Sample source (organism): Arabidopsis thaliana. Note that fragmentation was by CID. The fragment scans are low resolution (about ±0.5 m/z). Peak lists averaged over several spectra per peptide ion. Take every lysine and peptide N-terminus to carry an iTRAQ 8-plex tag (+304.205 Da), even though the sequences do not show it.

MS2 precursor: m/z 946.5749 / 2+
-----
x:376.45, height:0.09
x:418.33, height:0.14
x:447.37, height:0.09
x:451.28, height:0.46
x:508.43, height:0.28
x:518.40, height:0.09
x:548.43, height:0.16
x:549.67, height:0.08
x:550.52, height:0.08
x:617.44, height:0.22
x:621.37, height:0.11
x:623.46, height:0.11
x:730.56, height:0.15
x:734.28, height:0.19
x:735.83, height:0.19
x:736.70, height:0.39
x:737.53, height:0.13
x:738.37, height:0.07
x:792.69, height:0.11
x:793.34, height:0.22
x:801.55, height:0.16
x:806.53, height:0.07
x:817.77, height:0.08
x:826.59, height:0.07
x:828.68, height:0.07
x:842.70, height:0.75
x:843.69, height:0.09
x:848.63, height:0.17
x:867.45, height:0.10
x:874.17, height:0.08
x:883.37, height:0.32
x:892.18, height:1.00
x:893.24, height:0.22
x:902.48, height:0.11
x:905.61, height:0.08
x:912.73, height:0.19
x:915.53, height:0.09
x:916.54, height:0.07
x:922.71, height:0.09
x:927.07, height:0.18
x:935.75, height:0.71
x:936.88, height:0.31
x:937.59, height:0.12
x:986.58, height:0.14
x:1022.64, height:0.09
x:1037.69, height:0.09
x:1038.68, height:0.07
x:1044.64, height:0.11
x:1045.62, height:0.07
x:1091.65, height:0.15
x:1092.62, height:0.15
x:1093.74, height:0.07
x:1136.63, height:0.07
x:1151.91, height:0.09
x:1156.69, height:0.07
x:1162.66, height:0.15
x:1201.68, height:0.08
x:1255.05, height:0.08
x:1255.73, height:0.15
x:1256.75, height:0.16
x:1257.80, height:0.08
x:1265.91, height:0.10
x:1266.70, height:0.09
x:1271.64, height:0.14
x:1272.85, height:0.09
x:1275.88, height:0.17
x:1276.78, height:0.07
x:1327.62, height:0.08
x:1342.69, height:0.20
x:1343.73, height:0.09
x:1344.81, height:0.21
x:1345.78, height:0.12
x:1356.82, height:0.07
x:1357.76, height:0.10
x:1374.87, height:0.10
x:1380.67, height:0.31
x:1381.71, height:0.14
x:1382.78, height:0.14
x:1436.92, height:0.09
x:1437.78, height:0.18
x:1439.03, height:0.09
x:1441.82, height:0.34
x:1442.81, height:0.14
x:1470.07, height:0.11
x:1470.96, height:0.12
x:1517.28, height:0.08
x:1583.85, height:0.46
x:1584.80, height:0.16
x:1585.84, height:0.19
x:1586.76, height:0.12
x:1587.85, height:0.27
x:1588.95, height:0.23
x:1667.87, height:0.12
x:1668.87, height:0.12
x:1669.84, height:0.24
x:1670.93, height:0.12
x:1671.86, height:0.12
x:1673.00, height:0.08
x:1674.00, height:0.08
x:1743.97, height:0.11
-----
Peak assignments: y1 +K at 451.28; y3 +AV at 621.37; y6 +GGL at 848.63; y8 +NE at 1091.65; y9 +A at 1162.66; y11 +VL at 1374.87; b2 +AA at 447.37; b3 +A at 518.40; b4 +V at 617.44; b5 +L at 730.56; b6 +A at 801.55; b7 +N at 915.53; b8 +E at 1044.64; b11 +GGL at 1271.64; b12 +A at 1342.69; b13 +V at 1441.82; y11-H2O at 1356.82; y11-NH3 at 1357.76; precursor-H2O²⁺ at 937.59; b8+i at 1045.62; b12+i at 1343.73; b13+i at 1442.81
Plausible peptides:
1. AAAVLANEGGLAVK [confident, 99%]
Mods: only the fixed ones | Formula: C70[13C]14H146N22[15N]2O24 | Theoretical neutral mass: 1891.1352 Da | Share of listed intensity explained: 21% | Cleavages seen: 10 of 13 | Organism: Arabidopsis thaliana | Order not shown by the fragments: A1-A2, G9-L11